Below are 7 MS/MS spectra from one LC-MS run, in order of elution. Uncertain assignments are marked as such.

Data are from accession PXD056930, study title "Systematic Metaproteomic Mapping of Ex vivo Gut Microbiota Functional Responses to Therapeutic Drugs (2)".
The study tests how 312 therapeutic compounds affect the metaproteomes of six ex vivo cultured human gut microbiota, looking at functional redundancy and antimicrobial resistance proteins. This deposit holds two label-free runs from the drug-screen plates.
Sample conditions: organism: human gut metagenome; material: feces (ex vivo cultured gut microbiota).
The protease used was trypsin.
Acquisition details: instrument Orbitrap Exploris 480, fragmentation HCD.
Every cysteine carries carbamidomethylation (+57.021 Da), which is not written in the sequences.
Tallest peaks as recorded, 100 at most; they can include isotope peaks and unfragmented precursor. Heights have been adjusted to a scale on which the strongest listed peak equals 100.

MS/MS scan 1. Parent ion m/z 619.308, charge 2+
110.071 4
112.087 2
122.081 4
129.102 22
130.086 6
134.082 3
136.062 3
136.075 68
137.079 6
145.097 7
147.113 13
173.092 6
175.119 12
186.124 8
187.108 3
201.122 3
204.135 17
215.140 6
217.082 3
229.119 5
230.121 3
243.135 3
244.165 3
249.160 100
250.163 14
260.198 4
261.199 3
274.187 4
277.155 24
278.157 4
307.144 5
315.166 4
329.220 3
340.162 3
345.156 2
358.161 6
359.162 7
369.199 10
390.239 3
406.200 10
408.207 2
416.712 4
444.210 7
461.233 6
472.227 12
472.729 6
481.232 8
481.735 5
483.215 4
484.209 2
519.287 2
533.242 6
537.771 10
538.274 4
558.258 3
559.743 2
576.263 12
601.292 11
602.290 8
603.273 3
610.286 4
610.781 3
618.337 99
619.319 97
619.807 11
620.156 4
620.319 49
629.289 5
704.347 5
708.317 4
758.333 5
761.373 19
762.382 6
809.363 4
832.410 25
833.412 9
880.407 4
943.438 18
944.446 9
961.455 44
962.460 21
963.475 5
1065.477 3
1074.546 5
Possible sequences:
- YIEAGKDQQ[Deamidated]GK, probability 80%
- YIEAGKDQ[Deamidated]QGK, probability 20%
Interpreted peaks (top candidate): 129.102: y1-H2O, 130.086: y1-NH3, 136.075: imm Y, 137.079: imm Y isotope, 147.113: y1, 186.124: y2-H2O, 187.108: y2-NH3, 204.135: y2, 215.140: IE-CO internal, 243.135: IE internal, 249.160: a2, 250.163: a2 isotope, 277.155: b2, 278.157: b2 isotope, 315.166: y3-H2O, 406.200: b3, 416.712: y8++, 444.210: y4-NH3, 461.233: y4, 472.227: y9-H2O++, 472.729: y9-H2O++ isotope, 481.232: y9++, 481.735: y9++ isotope, 537.771: y10++, 538.274: y10++ isotope, 558.258: y5-H2O, 576.263: y5, 704.347: y6, 761.373: y7, 762.382: y7 isotope, 832.410: y8, 833.412: y8 isotope, 943.438: y9-H2O, 944.446: y9-H2O isotope, 961.455: y9, 962.460: y9 isotope, 1074.546: y10

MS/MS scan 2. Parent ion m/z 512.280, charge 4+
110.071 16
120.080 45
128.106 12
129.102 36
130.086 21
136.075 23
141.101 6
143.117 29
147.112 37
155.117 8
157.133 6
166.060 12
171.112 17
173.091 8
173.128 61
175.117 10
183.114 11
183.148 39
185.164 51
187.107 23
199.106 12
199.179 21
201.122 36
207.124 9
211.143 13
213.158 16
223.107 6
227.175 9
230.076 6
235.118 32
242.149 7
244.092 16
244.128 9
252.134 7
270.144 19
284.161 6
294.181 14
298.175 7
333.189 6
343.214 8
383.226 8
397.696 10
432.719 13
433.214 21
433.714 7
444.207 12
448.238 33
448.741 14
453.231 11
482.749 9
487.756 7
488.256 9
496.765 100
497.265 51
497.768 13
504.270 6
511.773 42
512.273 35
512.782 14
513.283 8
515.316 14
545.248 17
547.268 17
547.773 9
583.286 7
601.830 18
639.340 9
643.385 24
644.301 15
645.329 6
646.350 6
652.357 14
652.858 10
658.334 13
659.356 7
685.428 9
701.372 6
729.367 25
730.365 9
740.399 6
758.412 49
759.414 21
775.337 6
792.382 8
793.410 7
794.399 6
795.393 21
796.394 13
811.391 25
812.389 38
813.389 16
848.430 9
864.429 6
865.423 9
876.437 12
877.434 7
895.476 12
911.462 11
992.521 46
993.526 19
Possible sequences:
- VTSIQDVTPIPHN[Deamidated]GVRPSK, probability 99%
Chemical formula: C89H148N26O29
Calculated monoisotopic mass: 2045.0906 Da
Bond coverage: 8 of 18
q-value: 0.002
Interpreted peaks: 110.071: imm H, 129.102: y1-H2O, 130.086: y1-NH3, 147.112: y1, 173.128: a2, 183.114: b2-H2O, 201.122: b2, 270.144: b3-H2O, 298.175: VTP internal, 383.226: b4-H2O, 444.207: SIQD internal, 448.238: y8++, 448.741: y8++ isotope, 487.756: y9-H2O++, 488.256: y9-NH3++, 496.765: y9++, 497.265: y9++ isotope, 497.768: y9++ 2nd isotope, 601.830: y11++, 643.385: y6, 652.357: y12++, 652.858: y12++ isotope, 740.399: y7-H2O, 758.412: y7, 759.414: y7 isotope, 895.476: y8, 992.521: y9, 993.526: y9 isotope

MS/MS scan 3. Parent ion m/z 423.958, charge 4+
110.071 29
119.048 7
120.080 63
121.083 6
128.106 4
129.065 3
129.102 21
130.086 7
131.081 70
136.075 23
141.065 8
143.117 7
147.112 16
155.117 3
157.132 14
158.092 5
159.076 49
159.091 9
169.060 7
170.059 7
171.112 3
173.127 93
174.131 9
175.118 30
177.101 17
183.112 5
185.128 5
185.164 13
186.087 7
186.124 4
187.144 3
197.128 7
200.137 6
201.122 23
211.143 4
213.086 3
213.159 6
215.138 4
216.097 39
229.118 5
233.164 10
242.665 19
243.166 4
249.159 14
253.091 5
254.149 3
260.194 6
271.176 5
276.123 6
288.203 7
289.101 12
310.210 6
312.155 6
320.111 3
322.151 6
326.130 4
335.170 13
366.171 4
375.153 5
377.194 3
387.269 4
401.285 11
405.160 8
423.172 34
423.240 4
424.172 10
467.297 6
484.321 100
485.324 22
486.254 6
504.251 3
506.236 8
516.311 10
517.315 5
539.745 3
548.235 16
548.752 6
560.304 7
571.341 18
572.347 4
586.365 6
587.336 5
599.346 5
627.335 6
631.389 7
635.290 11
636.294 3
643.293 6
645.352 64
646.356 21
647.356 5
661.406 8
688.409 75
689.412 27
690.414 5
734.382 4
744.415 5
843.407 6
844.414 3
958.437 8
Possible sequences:
- ANLDAIHDTVHEMAR, probability 90%
Chemical formula: C70H113N23O24S
Calculated monoisotopic mass: 1691.8050 Da
Bond coverage: 7 of 14
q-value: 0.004
Interpreted peaks: 110.071: imm H, 158.092: a2, 169.060: b2-NH3, 175.118: y1, 186.087: b2, 271.176: a3, 322.151: y5++, 377.194: y3, 506.236: y4, 643.293: y5, 843.407: y7, 844.414: y7 isotope, 958.437: y8

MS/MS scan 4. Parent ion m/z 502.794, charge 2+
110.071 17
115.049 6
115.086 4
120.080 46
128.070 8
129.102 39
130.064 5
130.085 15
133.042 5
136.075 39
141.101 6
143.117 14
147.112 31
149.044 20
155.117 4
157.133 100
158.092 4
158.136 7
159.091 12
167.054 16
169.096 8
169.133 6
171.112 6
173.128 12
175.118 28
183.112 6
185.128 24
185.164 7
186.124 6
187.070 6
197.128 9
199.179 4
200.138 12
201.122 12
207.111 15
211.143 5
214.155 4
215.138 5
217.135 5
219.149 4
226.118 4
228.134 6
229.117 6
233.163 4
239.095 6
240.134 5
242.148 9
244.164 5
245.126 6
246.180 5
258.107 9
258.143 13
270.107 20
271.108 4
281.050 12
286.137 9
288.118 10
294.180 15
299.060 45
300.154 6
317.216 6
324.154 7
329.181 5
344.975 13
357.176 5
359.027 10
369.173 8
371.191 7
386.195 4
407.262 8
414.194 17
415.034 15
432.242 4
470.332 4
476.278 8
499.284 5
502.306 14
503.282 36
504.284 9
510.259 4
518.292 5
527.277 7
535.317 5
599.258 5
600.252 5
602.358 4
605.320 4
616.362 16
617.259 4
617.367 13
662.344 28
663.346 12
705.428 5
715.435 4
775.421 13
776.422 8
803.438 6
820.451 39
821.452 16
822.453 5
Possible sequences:
- ALN[Deamidated]GIQIFK, probability 99%
Chemical formula: C47H77N11O13
Calculated monoisotopic mass: 1003.5702 Da
Bond coverage: 7 of 8
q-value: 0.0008
Interpreted peaks: 120.080: imm F, 129.102: y1-H2O, 130.085: y1-NH3, 147.112: y1, 157.133: a2, 158.136: a2 isotope, 185.128: b2, 286.137: LN[Deamidated]G internal, 294.180: y2, 300.154: b3, 329.181: a4, 357.176: b4, 407.262: y3, 414.194: N[Deamidated]GIQ internal, 518.292: y4-NH3, 535.317: y4, 705.428: y6, 820.451: y7, 821.452: y7 isotope, 822.453: y7 2nd isotope

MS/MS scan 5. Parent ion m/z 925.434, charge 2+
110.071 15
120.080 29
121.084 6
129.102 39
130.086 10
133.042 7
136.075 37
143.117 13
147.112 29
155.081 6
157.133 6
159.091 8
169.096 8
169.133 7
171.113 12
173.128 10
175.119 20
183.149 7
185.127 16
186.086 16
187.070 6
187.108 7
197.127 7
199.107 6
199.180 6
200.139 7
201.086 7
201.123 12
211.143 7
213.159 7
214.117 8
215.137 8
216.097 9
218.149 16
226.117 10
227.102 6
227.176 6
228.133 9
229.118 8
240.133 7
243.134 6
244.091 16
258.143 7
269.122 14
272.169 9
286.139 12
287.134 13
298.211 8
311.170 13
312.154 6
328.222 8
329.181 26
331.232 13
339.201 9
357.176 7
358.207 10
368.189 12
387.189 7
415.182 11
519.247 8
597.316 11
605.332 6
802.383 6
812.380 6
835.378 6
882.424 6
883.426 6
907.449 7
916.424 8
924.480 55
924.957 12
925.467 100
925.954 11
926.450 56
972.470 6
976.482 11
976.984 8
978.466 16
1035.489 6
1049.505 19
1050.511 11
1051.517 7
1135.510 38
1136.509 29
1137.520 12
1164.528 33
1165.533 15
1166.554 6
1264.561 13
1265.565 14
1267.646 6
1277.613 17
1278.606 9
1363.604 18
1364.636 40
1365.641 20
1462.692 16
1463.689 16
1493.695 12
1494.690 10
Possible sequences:
- AN[Deamidated]GLESLDACNEMLLAK, probability 95%
Chemical formula: C76H128N20O29S2
Calculated monoisotopic mass: 1848.8598 Da
Bond coverage: 11 of 16
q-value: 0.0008
Interpreted peaks: 129.102: y1-H2O, 130.086: y1-NH3, 133.042: imm C(cam), 147.112: y1, 187.070: b2, 200.139: y2-H2O, 201.123: y2-NH3, 216.097: a3, 218.149: y2, 244.091: b3, 286.139: N[Deamidated]GL internal, 298.211: LLA internal, 329.181: a4, 331.232: y3, 357.176: b4, 415.182: N[Deamidated]GLE internal, 916.424: parent-H2O++, 978.466: y8, 1049.505: y9, 1050.511: y9 isotope, 1051.517: y9 2nd isotope, 1164.528: y10, 1165.533: y10 isotope, 1277.613: y11, 1278.606: y11 isotope, 1364.636: y12, 1365.641: y12 isotope, 1493.695: y13, 1494.690: y13 isotope

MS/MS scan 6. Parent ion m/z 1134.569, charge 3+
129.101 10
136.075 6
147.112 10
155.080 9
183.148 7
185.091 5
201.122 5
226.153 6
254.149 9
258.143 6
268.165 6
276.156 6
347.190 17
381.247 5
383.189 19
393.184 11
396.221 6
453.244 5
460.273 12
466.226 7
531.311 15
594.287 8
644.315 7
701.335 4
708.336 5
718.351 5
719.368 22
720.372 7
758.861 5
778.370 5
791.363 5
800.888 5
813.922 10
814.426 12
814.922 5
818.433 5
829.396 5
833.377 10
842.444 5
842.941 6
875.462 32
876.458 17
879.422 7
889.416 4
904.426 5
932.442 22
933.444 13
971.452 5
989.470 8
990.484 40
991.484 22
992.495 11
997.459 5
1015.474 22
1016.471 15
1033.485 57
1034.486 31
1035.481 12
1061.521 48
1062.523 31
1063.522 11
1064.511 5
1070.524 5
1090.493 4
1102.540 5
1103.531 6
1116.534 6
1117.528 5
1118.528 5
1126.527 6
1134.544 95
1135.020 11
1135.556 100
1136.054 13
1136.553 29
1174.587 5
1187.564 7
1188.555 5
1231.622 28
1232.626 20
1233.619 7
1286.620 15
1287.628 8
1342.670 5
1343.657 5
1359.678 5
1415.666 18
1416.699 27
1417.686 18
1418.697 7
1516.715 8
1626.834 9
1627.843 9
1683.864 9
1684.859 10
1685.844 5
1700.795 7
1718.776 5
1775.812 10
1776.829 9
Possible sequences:
- TPGHPEVDVTPGVETTTGPLGQGIAN[Deamidated]GVGMALAEK, probability 99%
Chemical formula: C146H237N39O52S
Calculated monoisotopic mass: 3400.6821 Da
Bond coverage: 25 of 34
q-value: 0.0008
Interpreted peaks: 129.101: y1-H2O, 147.112: y1, 155.080: PG internal, 201.122: VT internal, 254.149: PGV internal, 258.143: y2-H2O, 268.165: GPL internal, 276.156: y2, 347.190: y3, 383.189: PGVE internal, 393.184: b4, 396.221: PLGQ internal, 453.244: PLGQG internal, 460.273: y4, 531.311: y5, 594.287: b12++, 708.336: b14++, 718.351: b7, 719.368: y7, 720.372: y7 isotope, 758.861: b15++, 813.922: y17++, 814.426: y17++ isotope, 814.922: y17++ 2nd isotope, 818.433: y8, 833.377: b8, 842.444: y18++, 842.941: y18++ isotope, 875.462: y9, 876.458: y9 isotope, 879.422: b18-H2O++, 932.442: b9, 933.444: b9 isotope, 990.484: y10, 991.484: y10 isotope, 992.495: y10 2nd isotope, 1015.474: b10-H2O, 1016.471: b10-H2O isotope, 1033.485: b10, 1034.486: b10 isotope, 1035.481: b10 2nd isotope, 1061.521: y11, 1062.523: y11 isotope, 1063.522: y11 2nd isotope, 1174.587: y12, 1187.564: b12, 1231.622: y13, 1232.626: y13 isotope, 1233.619: y13 2nd isotope, 1286.620: b13, 1287.628: b13 isotope, 1342.670: y28++, 1359.678: y14, 1415.666: b14, 1416.699: y15, 1516.715: b15, 1626.834: y17, 1627.843: y17 isotope, 1683.864: y18, 1684.859: y18 isotope, 1700.795: b17-H2O, 1775.812: b18, 1776.829: b18 isotope

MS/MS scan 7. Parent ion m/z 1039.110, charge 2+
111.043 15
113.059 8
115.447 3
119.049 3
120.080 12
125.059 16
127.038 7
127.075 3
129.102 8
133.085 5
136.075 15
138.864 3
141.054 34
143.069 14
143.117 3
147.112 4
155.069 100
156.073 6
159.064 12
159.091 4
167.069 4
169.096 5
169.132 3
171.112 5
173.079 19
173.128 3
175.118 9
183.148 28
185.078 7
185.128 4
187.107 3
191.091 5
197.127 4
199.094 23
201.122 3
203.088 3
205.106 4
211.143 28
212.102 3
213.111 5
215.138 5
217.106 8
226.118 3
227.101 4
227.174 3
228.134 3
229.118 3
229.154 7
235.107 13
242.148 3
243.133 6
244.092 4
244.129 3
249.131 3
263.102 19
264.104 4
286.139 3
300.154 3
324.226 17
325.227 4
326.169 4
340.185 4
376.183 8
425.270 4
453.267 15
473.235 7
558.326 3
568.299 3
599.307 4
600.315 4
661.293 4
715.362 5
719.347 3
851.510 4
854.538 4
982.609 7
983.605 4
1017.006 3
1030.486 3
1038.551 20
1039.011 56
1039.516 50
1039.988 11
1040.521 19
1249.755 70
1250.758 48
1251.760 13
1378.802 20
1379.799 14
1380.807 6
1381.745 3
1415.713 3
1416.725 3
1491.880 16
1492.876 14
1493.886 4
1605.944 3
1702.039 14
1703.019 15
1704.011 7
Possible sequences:
- DFLPILEPAVQSGRPLLVI, probability 99%
Chemical formula: C98H161N23O26
Calculated monoisotopic mass: 2076.1983 Da
Bond coverage: 8 of 18
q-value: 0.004
Interpreted peaks: 120.080: imm F, 235.107: a2, 263.102: b2, 264.104: b2 isotope, 324.226: LPI internal, 325.227: LPI internal isotope, 340.185: LEP internal, 376.183: b3, 453.267: PILE internal, 473.235: b4, 568.299: b5-H2O, 851.510: y16++, 854.538: y8, 982.609: y9, 983.605: y9 isotope, 1249.755: y12, 1250.758: y12 isotope, 1251.760: y12 2nd isotope, 1378.802: y13, 1379.799: y13 isotope, 1380.807: y13 2nd isotope, 1491.880: y14, 1492.876: y14 isotope, 1493.886: y14 2nd isotope, 1702.039: y16